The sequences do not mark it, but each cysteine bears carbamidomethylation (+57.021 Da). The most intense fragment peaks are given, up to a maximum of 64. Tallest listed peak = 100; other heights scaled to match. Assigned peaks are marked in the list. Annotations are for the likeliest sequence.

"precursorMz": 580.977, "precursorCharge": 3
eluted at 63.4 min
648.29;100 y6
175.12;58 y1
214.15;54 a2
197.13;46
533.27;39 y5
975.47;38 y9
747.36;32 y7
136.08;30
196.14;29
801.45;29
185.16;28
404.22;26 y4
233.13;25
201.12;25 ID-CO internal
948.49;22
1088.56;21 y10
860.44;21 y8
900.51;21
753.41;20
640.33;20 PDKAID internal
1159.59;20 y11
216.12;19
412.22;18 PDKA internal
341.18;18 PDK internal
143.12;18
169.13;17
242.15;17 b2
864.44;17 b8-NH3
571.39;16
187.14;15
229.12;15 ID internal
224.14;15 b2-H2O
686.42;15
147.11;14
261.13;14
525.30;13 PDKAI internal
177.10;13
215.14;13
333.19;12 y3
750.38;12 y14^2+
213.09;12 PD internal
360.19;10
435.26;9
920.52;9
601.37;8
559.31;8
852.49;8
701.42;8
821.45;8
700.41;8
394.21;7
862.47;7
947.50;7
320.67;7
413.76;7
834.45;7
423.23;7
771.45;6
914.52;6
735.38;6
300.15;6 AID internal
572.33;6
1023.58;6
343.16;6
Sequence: QLPDKAIDLVDEAASR
Assignment confidence: near certain, 99%
Mods: none
Formula: C74H125N21O27
Theoretical neutral mass: 1739.9054 Da
Matched intensity: 52%
Bond coverage: 11 of 15
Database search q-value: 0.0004
Observed mass: 1739.909 Da
Residues whose order the peaks leave open: Q1-L2, P3-K5, A14-S15

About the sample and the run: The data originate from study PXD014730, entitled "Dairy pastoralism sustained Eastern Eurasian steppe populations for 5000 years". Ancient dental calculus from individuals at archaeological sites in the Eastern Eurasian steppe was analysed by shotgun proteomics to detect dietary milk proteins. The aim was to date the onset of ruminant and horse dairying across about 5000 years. Sample conditions: organism: Homo sapiens (ancient); material: dental calculus; extract: demineralized, SP3 protein extraction. Digestion of the proteins employed trypsin. Mass spectrometer: Q Exactive.